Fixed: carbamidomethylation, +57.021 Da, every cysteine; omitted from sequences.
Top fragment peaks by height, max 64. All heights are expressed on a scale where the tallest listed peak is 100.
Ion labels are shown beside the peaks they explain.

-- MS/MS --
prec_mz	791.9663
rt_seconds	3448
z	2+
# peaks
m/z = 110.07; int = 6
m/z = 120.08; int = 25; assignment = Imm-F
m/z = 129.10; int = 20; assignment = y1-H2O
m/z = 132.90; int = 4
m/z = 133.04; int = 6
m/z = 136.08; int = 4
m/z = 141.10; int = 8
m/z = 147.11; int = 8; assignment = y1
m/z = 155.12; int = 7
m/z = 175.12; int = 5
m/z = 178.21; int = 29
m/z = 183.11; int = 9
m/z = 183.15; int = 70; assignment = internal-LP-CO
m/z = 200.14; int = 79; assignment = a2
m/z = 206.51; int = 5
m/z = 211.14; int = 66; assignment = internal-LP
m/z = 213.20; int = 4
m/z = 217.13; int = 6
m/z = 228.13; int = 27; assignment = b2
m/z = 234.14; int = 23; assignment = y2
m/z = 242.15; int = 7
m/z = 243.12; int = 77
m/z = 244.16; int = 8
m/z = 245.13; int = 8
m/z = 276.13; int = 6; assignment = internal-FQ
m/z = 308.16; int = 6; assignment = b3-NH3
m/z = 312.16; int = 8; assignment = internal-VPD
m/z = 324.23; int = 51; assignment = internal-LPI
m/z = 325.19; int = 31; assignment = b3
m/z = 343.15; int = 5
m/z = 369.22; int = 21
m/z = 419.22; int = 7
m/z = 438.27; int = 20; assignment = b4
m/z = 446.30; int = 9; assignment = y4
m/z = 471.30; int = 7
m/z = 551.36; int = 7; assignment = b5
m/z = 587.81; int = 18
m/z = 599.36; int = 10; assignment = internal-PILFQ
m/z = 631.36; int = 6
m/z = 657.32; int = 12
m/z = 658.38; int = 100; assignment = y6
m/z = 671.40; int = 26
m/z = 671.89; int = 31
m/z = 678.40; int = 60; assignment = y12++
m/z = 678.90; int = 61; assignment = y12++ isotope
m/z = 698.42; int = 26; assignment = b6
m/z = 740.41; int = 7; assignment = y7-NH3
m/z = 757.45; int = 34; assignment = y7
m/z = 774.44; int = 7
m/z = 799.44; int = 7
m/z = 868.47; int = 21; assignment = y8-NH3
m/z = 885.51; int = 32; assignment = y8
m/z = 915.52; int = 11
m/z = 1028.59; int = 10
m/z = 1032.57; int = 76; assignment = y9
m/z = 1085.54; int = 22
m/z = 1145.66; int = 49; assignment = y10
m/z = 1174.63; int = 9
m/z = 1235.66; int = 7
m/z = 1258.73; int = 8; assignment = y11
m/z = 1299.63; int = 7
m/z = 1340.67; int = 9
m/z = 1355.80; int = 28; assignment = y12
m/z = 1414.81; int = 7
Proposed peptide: NLPILFQVPDVLSK
Match confidence: very strong
Modifications: none; Monoisotopic mass: 1581.9130 Da; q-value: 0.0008; Measured neutral mass: 1581.918 Da; Specificity: one end was not made by the enzyme

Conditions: Conditions of this sample: run type: standard; material: synthetic tryptic peptide pool. For these measurements the instrument was Orbitrap Fusion ETD and fragmentation was done by HCD. No biological sample was used; the peptides were synthesised.